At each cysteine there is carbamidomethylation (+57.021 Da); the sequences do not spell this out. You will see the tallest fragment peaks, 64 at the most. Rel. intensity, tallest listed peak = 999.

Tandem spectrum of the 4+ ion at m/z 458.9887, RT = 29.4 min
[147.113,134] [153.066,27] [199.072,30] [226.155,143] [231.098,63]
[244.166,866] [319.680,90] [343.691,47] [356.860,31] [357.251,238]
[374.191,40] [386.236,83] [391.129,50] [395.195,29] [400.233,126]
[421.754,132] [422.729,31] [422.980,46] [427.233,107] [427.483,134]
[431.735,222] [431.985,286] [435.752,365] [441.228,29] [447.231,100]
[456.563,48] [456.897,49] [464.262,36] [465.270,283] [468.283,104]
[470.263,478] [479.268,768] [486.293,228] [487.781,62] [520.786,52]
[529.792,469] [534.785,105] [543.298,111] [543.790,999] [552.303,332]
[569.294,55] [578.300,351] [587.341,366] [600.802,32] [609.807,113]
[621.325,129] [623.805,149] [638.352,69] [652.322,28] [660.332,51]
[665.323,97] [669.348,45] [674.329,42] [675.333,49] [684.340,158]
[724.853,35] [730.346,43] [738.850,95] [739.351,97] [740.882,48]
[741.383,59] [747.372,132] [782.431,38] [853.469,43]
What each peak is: [(147.113, "y1"), (244.166, "y2"), (357.251, "y3"), (486.293, "y4"), (587.341, "y5"), (747.372, "y6"), (374.191, "y6^2"), (343.691, "b5^2"), (400.233, "b6^2"), (435.752, "b7^2"), (479.268, "b8^2"), (543.790, "b9^2"), (623.805, "b10^2"), (674.329, "b11^2"), (738.850, "b12^2"), (226.155, "y2-H2O"), (468.283, "y4-H2O"), (730.346, "y6-NH3"), (669.348, "b5-NH3"), (782.431, "b6-NH3"), (853.469, "b7-NH3"), (470.263, "b8-H2O^2"), (534.785, "b9-H2O^2"), (665.323, "b11-H2O^2"), (231.098, "int. TE"), (391.129, "int. ECT"), (739.351, "b12^2 M+1")]
Likeliest peptide: ERRPFLASECTELPK - 99%
Modified residues: only the fixed ones | Monoisotopic mass: 1831.9251 Da | Precursor mass error: +0.3 ppm | Bonds covered: 10 of 14 | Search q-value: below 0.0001 | Neutral mass: 1831.926 Da | Order not shown by the fragments: E1-F5

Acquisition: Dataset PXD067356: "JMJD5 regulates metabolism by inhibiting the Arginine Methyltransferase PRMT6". Species listed for the study: Homo sapiens and Mus musculus. Protease: trypsin. MS instrument: Orbitrap Fusion Lumos | fragmentation: HCD.